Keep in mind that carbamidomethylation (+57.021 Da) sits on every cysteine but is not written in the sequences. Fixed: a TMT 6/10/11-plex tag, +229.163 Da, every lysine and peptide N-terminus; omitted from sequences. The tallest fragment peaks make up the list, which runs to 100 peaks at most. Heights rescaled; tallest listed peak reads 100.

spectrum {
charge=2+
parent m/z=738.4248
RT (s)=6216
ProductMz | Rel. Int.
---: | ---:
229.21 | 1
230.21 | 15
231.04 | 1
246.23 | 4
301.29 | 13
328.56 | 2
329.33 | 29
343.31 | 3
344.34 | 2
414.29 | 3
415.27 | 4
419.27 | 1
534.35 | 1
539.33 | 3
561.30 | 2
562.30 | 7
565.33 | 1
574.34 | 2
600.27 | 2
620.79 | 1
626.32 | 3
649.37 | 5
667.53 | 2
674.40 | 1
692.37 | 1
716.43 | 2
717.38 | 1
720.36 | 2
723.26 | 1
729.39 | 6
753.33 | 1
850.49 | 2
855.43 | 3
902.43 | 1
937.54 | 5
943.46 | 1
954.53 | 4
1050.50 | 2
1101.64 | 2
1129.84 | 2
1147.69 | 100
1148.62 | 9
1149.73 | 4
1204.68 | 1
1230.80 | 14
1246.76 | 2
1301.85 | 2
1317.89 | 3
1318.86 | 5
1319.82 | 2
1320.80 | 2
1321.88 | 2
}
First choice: VPISGTAVFEAR
Confidence in the match: high, 99%
Modifications: only the fixed ones; Formula: C64[13C]4H111N16[15N]O19; Calculated monoisotopic mass: 1474.8347 Da; Mass error: +0.3 ppm; Share of listed intensity explained: 69%; Cleavages seen: 8 of 11; Precursor neutral mass: 1474.835 Da; Order not shown by the fragments: G5-A7, F9-E10
Ion assignments:
| m/z | ion |
|---|---|
| 246.23 | y2 |
| 301.29 | a1 |
| 329.33 | b1 |
| 539.33 | b3 |
| 574.34 | y11²⁺ |
| 626.32 | b4 |
| 729.39 | precursor-H2O²⁺ |
| 850.49 | y8 |
| 855.43 | b7 |
| 937.54 | y9 |
| 954.53 | b8 |
| 1050.50 | y10 |
| 1147.69 | y11 |
| 1148.62 | y11+i |
| 1230.80 | b10 |
| 1301.85 | b11 |

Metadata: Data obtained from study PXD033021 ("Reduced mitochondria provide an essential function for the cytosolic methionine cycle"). Sampled organism(s): Paratrimastix pyriformis. Experimental condition: material: cells; tmt channels: differential centrifugation subcellular fractions (LOPIT). Proteolysis: trypsin. MS instrument: Orbitrap Fusion | fragmentation: CID. Fragment m/z values are accurate only to about 0.5.